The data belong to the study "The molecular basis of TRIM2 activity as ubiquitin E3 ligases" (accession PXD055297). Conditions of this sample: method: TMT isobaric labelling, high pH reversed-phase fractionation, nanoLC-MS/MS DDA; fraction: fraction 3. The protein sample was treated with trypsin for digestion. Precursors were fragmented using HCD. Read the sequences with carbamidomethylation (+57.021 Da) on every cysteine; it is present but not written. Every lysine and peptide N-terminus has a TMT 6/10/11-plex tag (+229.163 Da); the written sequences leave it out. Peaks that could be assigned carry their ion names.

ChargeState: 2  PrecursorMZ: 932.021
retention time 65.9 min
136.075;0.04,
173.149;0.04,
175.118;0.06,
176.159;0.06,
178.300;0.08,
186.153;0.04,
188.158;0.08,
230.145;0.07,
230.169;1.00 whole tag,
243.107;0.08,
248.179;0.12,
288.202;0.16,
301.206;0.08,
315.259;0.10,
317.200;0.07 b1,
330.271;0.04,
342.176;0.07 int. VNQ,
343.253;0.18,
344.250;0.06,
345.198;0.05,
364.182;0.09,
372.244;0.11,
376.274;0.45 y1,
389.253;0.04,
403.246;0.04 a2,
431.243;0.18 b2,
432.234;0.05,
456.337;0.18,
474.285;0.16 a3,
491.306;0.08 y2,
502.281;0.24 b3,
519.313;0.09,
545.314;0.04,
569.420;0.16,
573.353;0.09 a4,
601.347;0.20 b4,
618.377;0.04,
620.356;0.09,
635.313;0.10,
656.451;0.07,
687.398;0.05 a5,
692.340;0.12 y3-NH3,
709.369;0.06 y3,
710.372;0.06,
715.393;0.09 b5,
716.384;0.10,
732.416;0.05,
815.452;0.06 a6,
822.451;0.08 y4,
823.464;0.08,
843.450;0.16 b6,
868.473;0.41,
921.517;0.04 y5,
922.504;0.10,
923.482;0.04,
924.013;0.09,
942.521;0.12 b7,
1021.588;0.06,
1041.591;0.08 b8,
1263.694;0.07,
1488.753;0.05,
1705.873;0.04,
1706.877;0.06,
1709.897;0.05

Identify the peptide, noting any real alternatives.
SNAVNQVVLW[+31.9898]DK
Assignment confidence: strong, 90%

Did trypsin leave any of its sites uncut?
The peptide contains none.

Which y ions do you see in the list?
y1, y2, y3, y4 and y5.